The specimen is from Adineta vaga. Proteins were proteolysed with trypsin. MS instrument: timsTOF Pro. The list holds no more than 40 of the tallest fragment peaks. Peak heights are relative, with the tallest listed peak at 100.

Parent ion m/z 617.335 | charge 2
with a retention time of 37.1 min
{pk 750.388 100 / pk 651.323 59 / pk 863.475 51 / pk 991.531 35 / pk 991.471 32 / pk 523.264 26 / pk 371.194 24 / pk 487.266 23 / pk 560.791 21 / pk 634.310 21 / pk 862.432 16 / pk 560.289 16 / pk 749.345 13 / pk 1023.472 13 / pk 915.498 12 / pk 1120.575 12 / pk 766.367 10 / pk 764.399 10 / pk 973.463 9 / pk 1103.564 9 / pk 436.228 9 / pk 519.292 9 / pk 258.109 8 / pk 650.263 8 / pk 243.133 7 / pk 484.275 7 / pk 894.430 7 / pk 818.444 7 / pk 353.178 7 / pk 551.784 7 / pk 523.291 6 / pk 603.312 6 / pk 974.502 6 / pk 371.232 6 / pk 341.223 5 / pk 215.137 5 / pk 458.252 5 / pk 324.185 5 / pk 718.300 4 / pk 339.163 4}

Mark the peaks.
y3 +NFR: 436.228
y4 +S: 523.264
y5 +Q: 651.323
y6 +V: 750.388
y7 +I: 863.475
y8 +Q: 991.531
y9 +E: 1120.575
y9(2+): 560.791
b2 +IE: 243.133
b3 +Q: 371.194
b4 +I: 484.275
y8-17: 974.502
y8-18(2+): 487.266
y9-18(2+): 551.784
b3-18: 353.178
a2: 215.137
int. EQ: 258.109

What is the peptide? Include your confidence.
IEQIVQSNFR, probability 99%

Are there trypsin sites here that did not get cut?
Missed sites: 0.

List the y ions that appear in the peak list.
y3, y4, y5, y6, y7, y8 and y9.

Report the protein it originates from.
Large proline-rich protein BAG6 (JYZ213_LOCUS11815, A0A814B5I1, Adineta steineri), residues 201 to 210; number of other genes with the same peptide: 5.

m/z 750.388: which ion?
You are looking at y6 at m/z 750.388, which corresponds to the last 6 residues (VQSNFR), charge 1+.